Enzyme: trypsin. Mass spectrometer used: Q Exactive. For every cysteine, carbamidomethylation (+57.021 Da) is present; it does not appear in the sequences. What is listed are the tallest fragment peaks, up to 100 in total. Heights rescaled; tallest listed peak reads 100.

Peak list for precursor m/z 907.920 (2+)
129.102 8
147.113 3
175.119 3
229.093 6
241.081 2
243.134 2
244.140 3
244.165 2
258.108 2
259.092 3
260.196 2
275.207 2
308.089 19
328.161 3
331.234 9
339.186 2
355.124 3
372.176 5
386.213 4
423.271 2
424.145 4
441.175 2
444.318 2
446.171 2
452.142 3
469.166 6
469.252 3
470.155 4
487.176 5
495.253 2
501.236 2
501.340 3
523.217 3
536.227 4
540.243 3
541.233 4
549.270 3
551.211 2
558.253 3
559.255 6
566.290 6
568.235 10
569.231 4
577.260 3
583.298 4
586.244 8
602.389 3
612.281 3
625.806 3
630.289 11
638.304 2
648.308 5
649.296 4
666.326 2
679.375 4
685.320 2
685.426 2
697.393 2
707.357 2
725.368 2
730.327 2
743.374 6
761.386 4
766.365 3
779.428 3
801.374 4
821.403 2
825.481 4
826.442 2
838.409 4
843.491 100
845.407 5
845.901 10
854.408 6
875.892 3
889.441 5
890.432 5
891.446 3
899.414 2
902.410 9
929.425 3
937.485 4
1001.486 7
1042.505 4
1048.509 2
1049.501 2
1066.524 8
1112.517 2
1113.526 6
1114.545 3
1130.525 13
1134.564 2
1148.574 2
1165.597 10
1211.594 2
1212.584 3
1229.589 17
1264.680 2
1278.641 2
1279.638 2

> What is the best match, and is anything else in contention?
- EENNVVEVTAM[Oxidation]NHQGK, probability 99%

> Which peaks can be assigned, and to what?
y(1)	147.113
y(4)	469.252
y(5)	583.298
y(6)	730.327
y(7)	801.374
y(8)	902.410
y(9)	1001.486
y(9)²⁺	501.236
y(10)	1130.525
y(11)	1229.589
b(2)	259.092
b(4)	487.176
b(5)	586.244
b(6)	685.320
y(1)-H2O	129.102
y(9)-CH4SO	937.485
y(10)-CH4SO	1066.524
y(10)-H2O	1112.517
y(11)-CH4SO	1165.597
y(11)-H2O	1211.594
y(11)-NH3	1212.584
b(2)-H2O	241.081
b(3)-H2O	355.124
b(4)-H2O	469.166
b(4)-NH3	470.155
b(5)-H2O	568.235
b(5)-NH3	569.231
a(5)	558.253
p-NH3²⁺	899.414
int. NNV	328.161

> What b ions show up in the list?
b2, b4, b5 and b6.

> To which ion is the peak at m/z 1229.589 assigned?
The ion at m/z 1229.589 is y(11), corresponding to the last 11 residues (VEVTAMNHQGK), charge 1+.

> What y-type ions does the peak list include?
y1, y4, y5, y6, y7, y8, y9, y10 and y11.

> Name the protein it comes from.
Nucleophosmin/nucleoplasmin, 3 (npm3, Q5BLA5), residues 62 to 77.